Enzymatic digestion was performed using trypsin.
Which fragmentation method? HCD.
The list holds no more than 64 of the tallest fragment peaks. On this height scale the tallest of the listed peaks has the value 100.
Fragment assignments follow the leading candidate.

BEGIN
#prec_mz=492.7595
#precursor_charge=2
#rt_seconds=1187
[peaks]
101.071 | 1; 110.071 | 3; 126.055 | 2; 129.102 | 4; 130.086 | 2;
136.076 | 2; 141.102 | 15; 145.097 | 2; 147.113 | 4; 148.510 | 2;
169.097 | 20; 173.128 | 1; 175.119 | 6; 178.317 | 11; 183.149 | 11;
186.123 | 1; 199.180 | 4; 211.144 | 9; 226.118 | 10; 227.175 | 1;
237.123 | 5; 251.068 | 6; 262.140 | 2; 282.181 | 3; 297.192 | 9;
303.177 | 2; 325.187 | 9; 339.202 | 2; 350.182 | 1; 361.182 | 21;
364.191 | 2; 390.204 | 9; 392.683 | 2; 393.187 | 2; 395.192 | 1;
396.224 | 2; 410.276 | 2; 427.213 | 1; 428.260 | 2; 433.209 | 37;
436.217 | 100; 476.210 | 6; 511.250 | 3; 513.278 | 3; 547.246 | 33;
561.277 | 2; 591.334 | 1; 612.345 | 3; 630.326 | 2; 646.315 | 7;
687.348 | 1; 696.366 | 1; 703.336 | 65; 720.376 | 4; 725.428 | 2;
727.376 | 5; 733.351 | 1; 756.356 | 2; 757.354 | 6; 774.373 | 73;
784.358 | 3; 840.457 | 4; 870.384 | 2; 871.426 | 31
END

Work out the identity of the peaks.
y9^2+: 436.22
y8: 774.37
y7: 703.34
y5: 547.25
y9: 871.43
y3: 361.18
internal PA: 169.10
internal PA-CO: 141.10
a2: 183.15
internal PAG: 226.12
internal PAGV: 325.19
b2: 211.14
y6: 646.32
y4: 476.21
y1: 175.12
b3: 282.18
internal PAGVAD: 511.25
internal PAGVA: 396.22
y8-H2O: 756.36
b4: 339.20
y9-H2O^2+: 427.21

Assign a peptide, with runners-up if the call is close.
IPAGVADGER
ID confidence: near certain
Alternative assignments: -

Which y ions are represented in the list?
y1, y3, y4, y5, y6, y7, y8 and y9.

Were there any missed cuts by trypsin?
Missed cleavages: none.

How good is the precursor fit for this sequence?
The theoretical m/z is 492.7591, which gives an error of +0.9 ppm.

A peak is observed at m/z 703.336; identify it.
m/z 703.336 is identified as y7, representing the last 7 residues (GVADGER), charge 1+.